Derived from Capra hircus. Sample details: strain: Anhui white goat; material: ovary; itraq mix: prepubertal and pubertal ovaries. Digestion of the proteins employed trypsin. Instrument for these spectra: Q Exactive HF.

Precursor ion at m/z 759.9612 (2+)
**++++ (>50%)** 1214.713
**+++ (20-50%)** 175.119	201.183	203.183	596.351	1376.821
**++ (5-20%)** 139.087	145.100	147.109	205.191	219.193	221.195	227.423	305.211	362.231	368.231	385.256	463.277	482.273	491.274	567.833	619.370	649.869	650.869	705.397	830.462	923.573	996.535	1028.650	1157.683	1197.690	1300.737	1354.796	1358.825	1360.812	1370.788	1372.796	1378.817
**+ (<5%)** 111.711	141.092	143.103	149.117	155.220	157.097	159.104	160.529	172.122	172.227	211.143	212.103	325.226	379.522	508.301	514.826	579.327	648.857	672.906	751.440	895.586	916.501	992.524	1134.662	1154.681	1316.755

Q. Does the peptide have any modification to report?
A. Yes, the following: an iTRAQ 8-plex tag on the N-terminus and an iTRAQ 8-plex tag on K3.

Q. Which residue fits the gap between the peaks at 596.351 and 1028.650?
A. Between the peaks lies a gap of 432.299, matching lysine (K) with an iTRAQ 8-plex tag, for which the residue mass is 432.300.

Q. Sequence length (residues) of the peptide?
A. It contains 8 residues.

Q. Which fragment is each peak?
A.
mz,ion
175.12,y1 +R
385.26,y3 +PL
596.35,y5 +PN
1028.65,y6 +K(itraq8)
514.83,y6^2+
1157.68,y7 +E
362.23,b1 +(itraq8)-G
491.27,b2 +E
923.57,b3 +K(itraq8)
1134.66,b5 +PN
567.83,b5^2+
672.91,b7^2+ +PL
368.23,y3-NH3
482.27,y4-NH3
579.33,y5-NH3
1214.71,b6-NH3
463.28,a2
895.59,a3
751.44,prec-NH3^2+
211.14,int PL
212.10,int PN
305.21,intact tag

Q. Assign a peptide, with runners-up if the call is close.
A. (itraq8)-GEK(itraq8)PNPLR
Posterior probability: 0.90